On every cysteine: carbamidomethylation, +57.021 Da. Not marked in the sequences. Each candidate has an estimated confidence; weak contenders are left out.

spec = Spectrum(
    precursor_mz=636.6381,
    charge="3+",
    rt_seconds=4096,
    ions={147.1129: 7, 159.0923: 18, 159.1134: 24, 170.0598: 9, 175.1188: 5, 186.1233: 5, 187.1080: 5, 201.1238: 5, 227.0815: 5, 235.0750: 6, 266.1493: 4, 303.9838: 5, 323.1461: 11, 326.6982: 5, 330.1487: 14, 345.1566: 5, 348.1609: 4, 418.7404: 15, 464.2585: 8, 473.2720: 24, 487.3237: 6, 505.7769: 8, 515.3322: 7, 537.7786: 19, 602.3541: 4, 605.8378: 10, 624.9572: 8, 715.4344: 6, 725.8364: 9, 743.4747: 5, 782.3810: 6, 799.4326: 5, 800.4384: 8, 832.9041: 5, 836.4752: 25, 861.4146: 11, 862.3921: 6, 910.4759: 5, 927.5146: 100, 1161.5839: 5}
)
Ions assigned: no ion series assigned
Peptide: no reliable match

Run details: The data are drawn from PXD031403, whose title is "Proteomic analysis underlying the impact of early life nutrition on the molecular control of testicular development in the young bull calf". Material from Bos taurus was analysed. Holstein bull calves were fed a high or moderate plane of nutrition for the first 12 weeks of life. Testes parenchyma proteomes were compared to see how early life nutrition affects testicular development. Sample details: material: testes parenchyma. The digest was prepared with trypsin. For these measurements the instrument was Q Exactive and fragmentation was done by HCD.